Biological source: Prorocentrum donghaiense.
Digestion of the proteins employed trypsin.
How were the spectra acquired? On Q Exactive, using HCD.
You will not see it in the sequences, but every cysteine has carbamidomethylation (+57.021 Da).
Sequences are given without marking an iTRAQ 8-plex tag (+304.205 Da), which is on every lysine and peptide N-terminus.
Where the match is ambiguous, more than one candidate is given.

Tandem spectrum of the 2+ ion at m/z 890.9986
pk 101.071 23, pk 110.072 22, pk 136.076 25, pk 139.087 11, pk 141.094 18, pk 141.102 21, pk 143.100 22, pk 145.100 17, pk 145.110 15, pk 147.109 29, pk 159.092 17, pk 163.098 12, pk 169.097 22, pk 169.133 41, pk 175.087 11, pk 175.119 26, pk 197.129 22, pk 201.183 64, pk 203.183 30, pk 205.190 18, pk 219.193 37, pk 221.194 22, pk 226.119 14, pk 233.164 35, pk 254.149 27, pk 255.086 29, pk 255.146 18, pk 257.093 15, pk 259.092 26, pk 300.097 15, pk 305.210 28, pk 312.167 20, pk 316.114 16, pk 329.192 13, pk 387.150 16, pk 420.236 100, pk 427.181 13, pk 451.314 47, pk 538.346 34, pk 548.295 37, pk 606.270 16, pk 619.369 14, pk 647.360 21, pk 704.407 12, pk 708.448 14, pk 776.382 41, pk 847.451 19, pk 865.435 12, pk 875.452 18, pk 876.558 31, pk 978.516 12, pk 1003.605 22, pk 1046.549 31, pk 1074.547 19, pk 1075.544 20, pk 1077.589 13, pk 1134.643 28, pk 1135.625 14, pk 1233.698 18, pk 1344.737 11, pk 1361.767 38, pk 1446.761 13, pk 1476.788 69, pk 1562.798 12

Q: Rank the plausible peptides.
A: {"DQVMSLVVLYGPR": "99%"}

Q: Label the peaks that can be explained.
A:
- b1, 420.236
- y12, 1361.767
- b2, 548.295
- y10, 1134.643
- tag ion, 305.210
- y1, 175.119
- Y immonium, 136.076
- Q immonium, 101.071
- y9, 1003.605
- b3, 647.360
- y3-NH3, 312.167
- y11, 1233.698
- y2-NH3, 255.146
- a3, 619.369
- y3, 329.192
- b7, 1077.589
- b5, 865.435
- b6, 978.516
- y6, 704.407
- y12-NH3, 1344.737

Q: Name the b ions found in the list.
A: b1, b2, b3, b5, b6 and b7.

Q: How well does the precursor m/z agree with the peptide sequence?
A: The m/z should be 891.0003 in theory, so the error is -1.9 ppm.